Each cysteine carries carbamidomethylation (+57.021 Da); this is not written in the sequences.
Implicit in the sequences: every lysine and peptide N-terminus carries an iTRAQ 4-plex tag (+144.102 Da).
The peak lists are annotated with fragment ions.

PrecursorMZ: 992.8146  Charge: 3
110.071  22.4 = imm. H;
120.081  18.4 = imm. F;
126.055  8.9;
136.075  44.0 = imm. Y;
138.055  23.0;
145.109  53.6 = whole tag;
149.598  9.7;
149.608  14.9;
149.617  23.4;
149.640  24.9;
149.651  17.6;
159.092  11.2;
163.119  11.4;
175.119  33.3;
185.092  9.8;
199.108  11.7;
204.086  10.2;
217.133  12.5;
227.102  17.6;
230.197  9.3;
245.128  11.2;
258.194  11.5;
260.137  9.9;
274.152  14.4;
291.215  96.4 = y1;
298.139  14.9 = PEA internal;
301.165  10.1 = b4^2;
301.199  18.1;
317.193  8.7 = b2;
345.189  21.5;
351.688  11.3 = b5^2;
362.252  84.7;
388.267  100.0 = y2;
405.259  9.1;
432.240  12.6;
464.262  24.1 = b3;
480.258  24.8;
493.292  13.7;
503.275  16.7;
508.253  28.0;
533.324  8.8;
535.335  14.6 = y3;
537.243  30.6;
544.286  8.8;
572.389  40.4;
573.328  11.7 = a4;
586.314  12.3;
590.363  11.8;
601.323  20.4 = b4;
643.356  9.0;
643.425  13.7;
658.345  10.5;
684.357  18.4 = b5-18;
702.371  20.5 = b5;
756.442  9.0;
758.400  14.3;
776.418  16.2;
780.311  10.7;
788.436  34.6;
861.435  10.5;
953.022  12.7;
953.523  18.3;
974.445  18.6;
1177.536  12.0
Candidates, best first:
  ATFHTPFSQLGQSPEACSSYTFPK - 90%
Modified residues: only the fixed ones; Chemical formula: C129[13C]6H198N32[15N]2O40S; Monoisotopic mass: 2975.4367 Da; Error: -5.0 ppm; Explained intensity: 37%; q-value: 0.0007; Source protein: Enoyl-CoA delta isomerase 2 (Eci2, Q9WUR2)

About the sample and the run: The specimen is from Mus musculus. Recorded for this sample: material: sperm; itraq mix: Cmtm4 knockout and wild type. Proteins were proteolysed with trypsin. The mass spectrometer used for acquisition was Q Exactive.